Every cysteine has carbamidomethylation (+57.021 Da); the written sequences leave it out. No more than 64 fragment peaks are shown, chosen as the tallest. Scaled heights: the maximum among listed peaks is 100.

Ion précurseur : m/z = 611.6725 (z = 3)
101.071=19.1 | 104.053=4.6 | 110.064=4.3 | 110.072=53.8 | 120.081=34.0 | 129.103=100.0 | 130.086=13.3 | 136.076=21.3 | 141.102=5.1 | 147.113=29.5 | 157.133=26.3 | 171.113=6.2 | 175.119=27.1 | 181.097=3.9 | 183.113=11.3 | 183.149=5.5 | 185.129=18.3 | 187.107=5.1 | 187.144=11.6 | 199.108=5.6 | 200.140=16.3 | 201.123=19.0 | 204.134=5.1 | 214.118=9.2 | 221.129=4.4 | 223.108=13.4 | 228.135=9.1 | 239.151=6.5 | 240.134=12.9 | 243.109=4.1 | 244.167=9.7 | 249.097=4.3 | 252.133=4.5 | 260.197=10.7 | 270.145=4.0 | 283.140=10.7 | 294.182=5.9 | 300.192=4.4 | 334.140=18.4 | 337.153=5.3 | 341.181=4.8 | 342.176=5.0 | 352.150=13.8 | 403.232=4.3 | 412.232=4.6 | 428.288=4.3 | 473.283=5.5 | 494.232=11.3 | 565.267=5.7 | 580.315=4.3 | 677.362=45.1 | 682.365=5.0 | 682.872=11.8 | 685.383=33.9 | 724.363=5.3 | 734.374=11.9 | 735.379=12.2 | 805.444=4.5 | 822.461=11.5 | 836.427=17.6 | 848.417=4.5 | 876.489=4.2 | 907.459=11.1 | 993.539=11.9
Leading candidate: VNQKPTAAFAKPGQTFK - very high, 99%
Modifications: none | Formula: C84H133N23O23 | Calculated mass: 1831.9945 Da | Error: +0.7 ppm | Matched intensity: 34% | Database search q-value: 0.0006 | Taxon: Neurospora crassa | Precursor neutral mass: 1831.996 Da | Order not shown by the fragments: V1-N2, P5-F9, G13-T15
Peak assignments: 101.07 (immonium Q), 120.08 (immonium F), 129.10 (y1-H2O), 130.09 (y1-NH3), 147.11 (y1), 214.12 (b2), 294.18 (y2), 342.18 (b3), 403.23 (y7^2), 580.32 (y5), 677.36 (y6), 682.37 (y13^2), 805.44 (y7), 876.49 (y8)

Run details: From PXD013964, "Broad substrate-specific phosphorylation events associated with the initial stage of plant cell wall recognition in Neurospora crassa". organism=Neurospora crassa. The sample: strain: FGSC 2489; genotype: wild type; medium: Vogel's salts, pre-grown on 2% sucrose; treatment: D-galacturonic acid + L-rhamnose; dose: 1 mM each; time: 2 minute. The digestion used trypsin. Data acquired on Q Exactive.